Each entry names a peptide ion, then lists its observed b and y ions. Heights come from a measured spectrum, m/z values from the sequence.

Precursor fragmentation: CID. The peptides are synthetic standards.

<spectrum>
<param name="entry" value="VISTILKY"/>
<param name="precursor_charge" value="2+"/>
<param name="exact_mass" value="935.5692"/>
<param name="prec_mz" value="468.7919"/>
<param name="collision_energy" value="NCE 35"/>
<peak_mz>182.081 213.160 300.192 310.176 362.716 378.255 401.239 423.260 514.324 536.344 627.408 637.392 724.424 755.503 837.508</peak_mz>
<intensity>18.99 29.00 3.00 7.00 1.00 8.00 2.00 13.00 11.00 4.00 13.00 6.00 100.00 33.01 2.00</intensity>
<ion>"y1+" "b2+" "b3+" "y2+" "y6++" "b7++" "b4+" "y3+" "b5+" "y4+" "b6+" "y5+" "y6+" "b7+" "y7+"</ion>
</spectrum>

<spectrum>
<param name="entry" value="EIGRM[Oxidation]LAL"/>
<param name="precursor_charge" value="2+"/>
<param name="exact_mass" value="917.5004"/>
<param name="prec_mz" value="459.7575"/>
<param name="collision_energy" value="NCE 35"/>
<peak_mz>132.102 203.139 243.134 316.223 338.694 358.692 394.210 676.381 716.376 787.413</peak_mz>
<intensity>10.17 30.52 8.47 3.39 6.78 1.70 100.00 28.81 11.87 18.64</intensity>
<ion>"y1+" "y2+" "b2+" "y3+" "y6++" "b6++" "b7++" "y6+" "b6+" "b7+"</ion>
</spectrum>

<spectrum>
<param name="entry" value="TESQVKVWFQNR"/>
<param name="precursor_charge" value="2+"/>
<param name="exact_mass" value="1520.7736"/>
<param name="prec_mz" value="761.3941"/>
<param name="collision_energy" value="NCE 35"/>
<peak_mz>231.098 289.162 318.130 417.220 446.188 489.269 538.804 545.257 564.289 602.833 646.349 673.352 674.338 710.870 750.368 772.420 849.437 958.499 977.532 1076.600 1105.568 1204.659 1233.626 1291.691 1347.669</peak_mz>
<intensity>4.00 3.00 3.00 9.00 7.00 2.00 5.00 18.99 34.01 3.00 83.98 3.00 1.00 4.00 100.00 14.00 75.00 10.00 72.02 18.01 4.00 2.00 2.00 4.00 2.00</intensity>
<ion>"b2+" "y2+" "b3+" "y3+" "b4+" "y7++" "y8++" "b5+" "y4+" "y9++" "y10++" "b6+" "b11++" "y11++" "y5+" "b7+" "y6+" "b8+" "y7+" "y8+" "b9+" "y9+" "b10+" "y10+" "b11+"</ion>
</spectrum>

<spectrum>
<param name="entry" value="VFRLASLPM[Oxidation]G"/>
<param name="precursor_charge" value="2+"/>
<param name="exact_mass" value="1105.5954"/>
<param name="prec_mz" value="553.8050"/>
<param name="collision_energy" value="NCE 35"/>
<peak_mz>223.075 320.127 403.245 433.212 442.771 516.329 520.244 587.366 591.281 674.398 704.365 787.482 860.466 884.535</peak_mz>
<intensity>3.00 74.02 4.00 7.00 4.00 33.01 7.00 15.00 1.00 9.00 3.00 100.00 3.00 1.00</intensity>
<ion>"y2+" "y3+" "b3+" "y4+" "b8++" "b4+" "y5+" "b5+" "y6+" "b6+" "y7+" "b7+" "y8+" "b8+"</ion>
</spectrum>

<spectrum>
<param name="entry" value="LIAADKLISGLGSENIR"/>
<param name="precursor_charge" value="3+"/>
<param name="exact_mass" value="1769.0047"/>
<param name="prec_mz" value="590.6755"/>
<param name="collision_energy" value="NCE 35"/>
<peak_mz>227.175 298.213 338.175 394.717 402.246 419.773 423.227 466.743 484.277 491.800 523.285 531.289 548.342 576.853 612.372 618.321 620.369 675.342 684.890 701.388 725.456 736.907 741.912 772.426 788.426 798.454 828.968 838.540 845.448 925.572 932.480 982.593 1095.677</peak_mz>
<intensity>9.00 2.00 1.00 2.00 3.00 1.00 2.00 5.00 2.00 5.00 1.00 5.00 15.00 5.00 2.00 9.00 2.00 35.01 2.00 5.00 2.00 8.00 1.00 100.00 2.00 4.00 1.00 5.00 2.00 2.00 4.00 9.00 1.00</intensity>
<ion>"b2+" "b3+" "y6++" "y7++" "y3+" "b8++" "y8++" "y9++" "b5+" "b10++" "y10++" "y4+" "b11++" "b12++" "b6+" "y5+" "b13++" "y6+" "b14++" "y13++" "b7+" "y14++" "b15++" "y15++" "y7+" "b16++" "y16++" "b8+" "y8+" "b9+" "y9+" "b10+" "b11+"</ion>
</spectrum>

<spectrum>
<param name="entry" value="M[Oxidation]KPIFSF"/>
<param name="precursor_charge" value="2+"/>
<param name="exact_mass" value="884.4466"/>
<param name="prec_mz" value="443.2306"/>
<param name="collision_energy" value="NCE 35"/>
<peak_mz>166.086 243.641 253.118 276.138 317.175 360.691 369.713 373.190 400.187 486.274 610.324 633.343 720.375 738.419</peak_mz>
<intensity>75.00 1.00 81.01 23.00 3.00 38.99 6.00 1.00 24.00 23.00 37.99 96.00 100.00 5.00</intensity>
<ion>"y1+" "b4++" "y2+" "b2+" "b5++" "b6++" "y6++" "b3+" "y3+" "b4+" "y5+" "b5+" "b6+" "y6+"</ion>
</spectrum>

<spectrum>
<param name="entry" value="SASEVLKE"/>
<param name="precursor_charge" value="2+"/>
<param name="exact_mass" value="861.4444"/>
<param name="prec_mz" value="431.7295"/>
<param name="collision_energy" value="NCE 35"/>
<peak_mz>148.060 159.076 246.108 276.155 352.695 358.203 375.151 388.213 389.239 474.219 488.308 587.304 617.350 704.383 715.398 775.420</peak_mz>
<intensity>31.01 29.00 5.00 39.99 18.01 17.00 7.00 2.00 26.00 17.00 23.00 43.99 12.00 100.00 56.98 1.00</intensity>
<ion>"y1+" "b2+" "b3+" "y2+" "y6++" "b7++" "b4+" "y7++" "y3+" "b5+" "y4+" "b6+" "y5+" "y6+" "b7+" "y7+"</ion>
</spectrum>

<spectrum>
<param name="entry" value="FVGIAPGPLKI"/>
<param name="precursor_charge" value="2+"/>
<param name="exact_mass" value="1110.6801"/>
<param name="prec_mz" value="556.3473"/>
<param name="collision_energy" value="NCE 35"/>
<peak_mz>247.144 260.197 304.166 417.250 433.279 470.334 482.813 488.287 490.800 527.355 585.340 624.408 642.361 695.445 808.529 852.498 865.551 964.619 980.593</peak_mz>
<intensity>21.00 6.00 10.00 16.00 2.00 4.00 3.00 28.00 8.00 4.00 2.00 56.01 2.00 52.00 5.00 20.00 100.00 2.00 5.00</intensity>
<ion>"b2+" "y2+" "b3+" "b4+" "y9++" "y4+" "y10++" "b5+" "b10++" "y5+" "b6+" "y6+" "b7+" "y7+" "y8+" "b9+" "y9+" "y10+" "b10+"</ion>
</spectrum>

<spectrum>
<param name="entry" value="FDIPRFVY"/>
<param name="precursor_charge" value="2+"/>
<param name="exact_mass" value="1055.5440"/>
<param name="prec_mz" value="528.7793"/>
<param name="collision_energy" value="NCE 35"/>
<peak_mz>182.081 263.103 281.150 292.663 376.187 397.732 438.242 584.319 629.341 681.372 776.409 794.456 875.477 909.483</peak_mz>
<intensity>18.99 18.01 1.00 2.00 24.00 16.00 17.00 2.00 1.00 100.00 4.00 20.00 48.00 2.00</intensity>
<ion>"y1+" "b2+" "y2+" "y4++" "b3+" "y6++" "b7++" "y4+" "b5+" "y5+" "b6+" "y6+" "b7+" "y7+"</ion>
</spectrum>